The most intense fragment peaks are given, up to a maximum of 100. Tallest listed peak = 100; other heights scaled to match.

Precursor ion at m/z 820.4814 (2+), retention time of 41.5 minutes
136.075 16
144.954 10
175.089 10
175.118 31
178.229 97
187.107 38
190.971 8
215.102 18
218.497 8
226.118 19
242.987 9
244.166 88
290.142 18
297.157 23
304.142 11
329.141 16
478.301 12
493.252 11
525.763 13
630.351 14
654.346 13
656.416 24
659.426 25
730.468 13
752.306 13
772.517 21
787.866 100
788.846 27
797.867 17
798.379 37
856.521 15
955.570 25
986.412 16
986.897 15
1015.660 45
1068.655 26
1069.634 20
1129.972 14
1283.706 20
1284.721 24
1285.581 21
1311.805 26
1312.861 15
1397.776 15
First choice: DVNPQAPVHILVIPK
Est. probability: 0.90
Modifications: none | Calculated monoisotopic mass: 1638.9457 Da | Precursor error: +1.5 ppm | Matched intensity: 30% | Backbone bonds with an ion: 5 of 14 | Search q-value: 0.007 | Measured neutral mass: 1638.948 Da | Order not fixed by the main ion series: D1-V2, P4-A6, P7-V12, P14-K15
Annotation:
y2: 244.166
y9: 1015.660
y12: 1311.805
y12^2+: 656.416
b2: 215.102
b3: 329.141
b12: 1283.706
a2: 187.107
int(PQA): 297.157
b12 isotope: 1284.721

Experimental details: The sample derives from Pyropia haitanensis. Sample conditions: material: thalli; treatment: desiccation to 5% relative water content. Digestion was done with trypsin. For these measurements the instrument was Orbitrap Fusion Lumos and fragmentation was done by HCD.